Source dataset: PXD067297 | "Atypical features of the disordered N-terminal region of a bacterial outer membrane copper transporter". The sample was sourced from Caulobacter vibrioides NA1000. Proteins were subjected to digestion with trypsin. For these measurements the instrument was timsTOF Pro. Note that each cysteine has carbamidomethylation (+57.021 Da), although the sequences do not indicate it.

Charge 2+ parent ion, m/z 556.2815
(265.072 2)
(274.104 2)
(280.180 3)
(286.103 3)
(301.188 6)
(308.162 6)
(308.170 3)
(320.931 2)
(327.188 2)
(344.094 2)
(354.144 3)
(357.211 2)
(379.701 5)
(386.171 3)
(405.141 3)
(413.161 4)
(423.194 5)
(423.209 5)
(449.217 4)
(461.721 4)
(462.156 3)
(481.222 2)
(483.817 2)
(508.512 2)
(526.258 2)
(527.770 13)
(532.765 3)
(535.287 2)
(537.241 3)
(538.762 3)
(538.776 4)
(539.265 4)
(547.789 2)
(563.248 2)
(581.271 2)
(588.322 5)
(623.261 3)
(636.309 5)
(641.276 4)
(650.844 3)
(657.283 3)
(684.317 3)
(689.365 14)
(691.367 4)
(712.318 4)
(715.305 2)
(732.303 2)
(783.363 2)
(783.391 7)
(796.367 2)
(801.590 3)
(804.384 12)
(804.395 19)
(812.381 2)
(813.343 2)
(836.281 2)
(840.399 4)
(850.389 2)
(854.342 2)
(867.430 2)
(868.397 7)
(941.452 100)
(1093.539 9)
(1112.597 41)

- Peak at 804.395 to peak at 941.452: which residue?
  They sit 137.057 apart, and that matches histidine (H) (residue mass 137.059).

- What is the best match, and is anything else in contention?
  - GIHDTGMVGPK	secure

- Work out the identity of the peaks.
  y3 = 301.188 | y6 = 588.322 | y7 = 689.365 | y8 = 804.395 | y9 = 941.452 | y10^2 = 527.770 | b3 = 308.170 | b4 = 423.194 | b6 = 581.271 | b7 = 712.318 | b9 = 868.397 | b6-18 = 563.248 | b9-18 = 850.389 | a3 = 280.180 | a7 = 684.317 | a9 = 840.399 | internal DTG = 274.104 | internal HDT = 354.144

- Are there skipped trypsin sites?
  The peptide contains none.

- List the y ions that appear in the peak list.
  y3, y6, y7, y8, y9 and y10.

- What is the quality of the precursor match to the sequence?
  m/z (calc) = 556.2819; error = -0.7 ppm.

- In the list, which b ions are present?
  b3, b4, b6, b7 and b9.